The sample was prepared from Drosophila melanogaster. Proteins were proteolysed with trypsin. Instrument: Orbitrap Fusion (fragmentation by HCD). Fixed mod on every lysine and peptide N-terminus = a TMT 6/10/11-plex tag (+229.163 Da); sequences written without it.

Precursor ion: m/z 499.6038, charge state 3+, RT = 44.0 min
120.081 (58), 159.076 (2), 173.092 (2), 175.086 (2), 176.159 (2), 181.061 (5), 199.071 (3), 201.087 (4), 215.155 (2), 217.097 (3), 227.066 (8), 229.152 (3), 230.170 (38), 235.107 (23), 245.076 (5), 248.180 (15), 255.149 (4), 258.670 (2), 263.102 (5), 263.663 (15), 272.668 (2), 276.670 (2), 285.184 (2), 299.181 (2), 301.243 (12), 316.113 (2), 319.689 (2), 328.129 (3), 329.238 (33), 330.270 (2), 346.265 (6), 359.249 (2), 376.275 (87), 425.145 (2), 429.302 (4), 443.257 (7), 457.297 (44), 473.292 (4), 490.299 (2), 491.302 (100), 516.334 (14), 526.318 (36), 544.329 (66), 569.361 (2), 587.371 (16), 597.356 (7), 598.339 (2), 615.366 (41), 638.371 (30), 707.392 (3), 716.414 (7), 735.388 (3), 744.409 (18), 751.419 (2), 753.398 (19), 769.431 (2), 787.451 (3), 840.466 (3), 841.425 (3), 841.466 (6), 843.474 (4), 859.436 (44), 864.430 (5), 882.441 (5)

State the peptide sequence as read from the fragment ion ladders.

The neutral mass calculated from the precursor m/z 499.6038 and charge 3+ is 1495.790 Da.

The y series is read from the C-terminus and starts from water plus a proton (19.018):
y1 376.275: +357.257 = K(+229.16)
y2 491.302: +115.027 = D
y3 638.371: +147.069 = F
y4 753.398: +115.027 = D
y5 882.441: +129.043 = E
Last y -> MH+ (whole peptide): 614.36 = a gap of unknown composition

Beginning at a proton (1.007), read the b ions from the N-terminus:
b1 329.238: +328.231 = V with the terminal +229.16
b2 457.297: +128.059 = Q
b3 544.329: +87.032 = S
b4 615.366: +71.037 = A
b5 744.409: +129.043 = E
b6 859.436: +115.027 = D
Remaining mass between the last b ion and MH+ - H2O: 619.35 = a gap of unknown composition

The matched sequence, VQSAEDFDK, has a theoretical mass of 1495.792 Da.

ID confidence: very high
Interpreted peaks: 120.081 is F immonium, 159.076 is int. SA, 173.092 is int. AE-CO, 201.087 is int. AE, 227.066 is int. ED-H2O, 230.170 is whole tag, 235.107 is int. DF-CO, 245.076 is int. ED, 263.102 is int. DF, 301.243 is a1, 316.113 is int. AED, 319.689 is y3++, 329.238 is b1, 359.249 is y1-NH3, 376.275 is y1, 429.302 is a2, 457.297 is b2, 473.292 is y2-H2O, 491.302 is y2, 516.334 is a3, 526.318 is b3-H2O, 544.329 is b3, 587.371 is a4, 597.356 is b4-H2O, 598.339 is b4-NH3, 615.366 is b4, 638.371 is y3, 716.414 is a5, 735.388 is y4-H2O, 744.409 is b5, 753.398 is y4, 841.425 is b6-H2O, 859.436 is b6, 864.430 is y5-H2O, 882.441 is y5